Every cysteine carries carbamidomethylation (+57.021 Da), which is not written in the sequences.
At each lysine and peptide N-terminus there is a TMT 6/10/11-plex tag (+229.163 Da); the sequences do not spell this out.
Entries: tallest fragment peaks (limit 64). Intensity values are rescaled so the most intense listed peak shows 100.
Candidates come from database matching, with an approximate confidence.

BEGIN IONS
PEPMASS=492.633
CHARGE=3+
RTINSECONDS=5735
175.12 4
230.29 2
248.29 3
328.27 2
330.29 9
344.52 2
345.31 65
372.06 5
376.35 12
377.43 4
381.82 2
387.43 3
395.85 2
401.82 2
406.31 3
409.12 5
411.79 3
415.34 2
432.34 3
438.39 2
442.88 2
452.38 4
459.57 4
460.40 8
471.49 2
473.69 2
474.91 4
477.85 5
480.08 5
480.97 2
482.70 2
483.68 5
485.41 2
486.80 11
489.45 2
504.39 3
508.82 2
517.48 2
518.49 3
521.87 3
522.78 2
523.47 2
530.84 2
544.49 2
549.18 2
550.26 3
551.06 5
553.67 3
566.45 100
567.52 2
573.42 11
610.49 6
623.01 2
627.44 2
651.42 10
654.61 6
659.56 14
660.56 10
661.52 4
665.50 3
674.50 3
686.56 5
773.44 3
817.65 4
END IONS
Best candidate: RLQYLIDLGR [0.99]
Modifications: only the fixed ones | Explained intensity: 52% | Backbone bonds with an ion: 6 of 9 | Protein match: Large ribosomal subunit protein uL15m (Mrpl15, Q9CPR5) | Protein positions: 99-108 | Protein's organism: Mus musculus | Precursor neutral mass: 1474.877 Da | Stretches of unproven order: R1-Q3, L8-G9
Explained peaks: y1 at 175.12 | y3 at 345.31 | y4 at 460.40 | a2 at 471.49 | p-H2O 3+ at 486.80 | b7 2+ at 566.45 | y5 at 573.42 | b3 at 627.44 | b9 2+ at 651.42 | y6 at 686.56

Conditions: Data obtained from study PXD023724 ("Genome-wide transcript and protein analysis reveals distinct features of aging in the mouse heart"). Sampled organism(s): Mus musculus. The digesting enzyme was trypsin. Spectra were recorded on Orbitrap Fusion using CID fragmentation. Fragment tolerance: 0.5 m/z.